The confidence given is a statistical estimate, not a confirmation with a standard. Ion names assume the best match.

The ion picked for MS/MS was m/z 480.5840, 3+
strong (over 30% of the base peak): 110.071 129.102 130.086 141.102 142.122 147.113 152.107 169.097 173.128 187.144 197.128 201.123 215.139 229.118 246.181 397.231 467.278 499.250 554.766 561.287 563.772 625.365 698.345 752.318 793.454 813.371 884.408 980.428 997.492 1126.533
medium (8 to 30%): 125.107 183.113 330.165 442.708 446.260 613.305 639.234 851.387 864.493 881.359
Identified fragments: 173.128 is TV-CO internal | 187.144 is a2 | 201.123 is TV internal | 129.102 is y1-H2O | 884.408 is y8 | 246.181 is y2 | 215.139 is b2 | 229.118 is VE internal | 147.113 is y1 | 997.492 is y9 | 698.345 is y6 | 813.371 is y7 | 1126.533 is y10 | 499.250 is y9++ | 130.086 is y1-NH3 | 554.766 is y10-H2O++ | 563.772 is y10++ | 110.071 is Imm-H | 561.287 is y5 | 197.128 is b2-H2O | 613.305 is y11++ | 330.165 is TVE internal | 446.260 is y4 | 442.708 is y8++ | 183.113 is TV-H2O internal
Proposed peptides: {"LTVELADHDAEVK": 0.99}
PTMs: none
Formula: C62H102N16O23
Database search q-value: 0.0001
From protein: Myosin-binding protein C, cardiac-type (MYBPC3, Q14896)
Measured neutral mass: 1438.730 Da

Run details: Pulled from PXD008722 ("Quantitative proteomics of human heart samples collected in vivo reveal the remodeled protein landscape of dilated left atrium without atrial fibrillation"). The biological material was derived from Homo sapiens. Experimental condition: material: right atrium biopsy; clinical group: mitral valve regurgitation; fraction: 3. The digesting enzyme was trypsin. Instrument = Q Exactive; fragmentation = HCD.